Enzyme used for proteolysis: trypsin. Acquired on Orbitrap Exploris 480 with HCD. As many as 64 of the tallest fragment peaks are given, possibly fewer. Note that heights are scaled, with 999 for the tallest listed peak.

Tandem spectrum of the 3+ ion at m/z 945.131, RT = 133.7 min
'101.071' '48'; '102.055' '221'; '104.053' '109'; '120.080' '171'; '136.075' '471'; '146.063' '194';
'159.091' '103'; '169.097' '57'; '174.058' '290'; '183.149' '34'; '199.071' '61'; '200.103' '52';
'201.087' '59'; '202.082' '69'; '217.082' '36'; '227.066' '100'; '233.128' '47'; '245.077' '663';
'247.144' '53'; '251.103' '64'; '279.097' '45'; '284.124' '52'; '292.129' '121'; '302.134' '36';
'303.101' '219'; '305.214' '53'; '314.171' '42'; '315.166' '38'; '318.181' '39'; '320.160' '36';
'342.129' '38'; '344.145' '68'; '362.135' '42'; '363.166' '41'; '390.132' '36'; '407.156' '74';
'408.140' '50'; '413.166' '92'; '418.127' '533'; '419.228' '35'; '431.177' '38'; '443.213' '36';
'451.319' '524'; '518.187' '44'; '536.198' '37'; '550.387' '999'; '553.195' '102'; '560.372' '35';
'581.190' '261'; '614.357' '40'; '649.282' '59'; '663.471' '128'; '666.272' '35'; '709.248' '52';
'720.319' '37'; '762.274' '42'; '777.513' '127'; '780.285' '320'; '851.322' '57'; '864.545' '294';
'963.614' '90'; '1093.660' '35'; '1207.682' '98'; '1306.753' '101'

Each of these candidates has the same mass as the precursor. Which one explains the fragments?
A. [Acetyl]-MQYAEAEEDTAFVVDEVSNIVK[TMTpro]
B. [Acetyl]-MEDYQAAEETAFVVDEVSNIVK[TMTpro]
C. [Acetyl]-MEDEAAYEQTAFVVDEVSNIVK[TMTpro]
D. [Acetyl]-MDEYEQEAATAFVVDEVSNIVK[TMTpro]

The answer is B.

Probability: 99%
Peak identities: 101.071 -> imm. Q, 102.055 -> imm. E, 104.053 -> imm. M, 120.080 -> imm. F, 136.075 -> imm. Y, 146.063 -> a1, 174.058 -> b1, 200.103 -> int(QA), 201.087 -> int(AE), 202.082 -> int(SN), 217.082 -> int(ED-CO), 227.066 -> int(ED-H2O), 245.077 -> int(ED), 247.144 -> int(FV), 251.103 -> int(DY-CO), 279.097 -> int(DY), 284.124 -> int(ETA-H2O), 292.129 -> int(YQ), 302.134 -> int(ETA), 303.101 -> b2, 305.214 -> cleaved tag, 314.171 -> int(VVD), 315.166 -> int(SNI), 318.181 -> int(AFV), 320.160 -> int(TAF), 344.145 -> int(VDE), 363.166 -> int(YQA), 390.132 -> a3, 407.156 -> int(DYQ), 408.140 -> int(EDY), 418.127 -> b3, 419.228 -> int(TAFV), 431.177 -> int(AEET), 443.213 -> int(VVDE), 451.319 -> y1, 536.198 -> int(EDYQ), 550.387 -> y2, 553.195 -> a4, 581.190 -> b4, 663.471 -> y3, 709.248 -> b5, 762.274 -> b6-H2O, 777.513 -> y4, 780.285 -> b6, 851.322 -> b7, 864.545 -> y5, 963.614 -> y6, 1207.682 -> y8, 1306.753 -> y9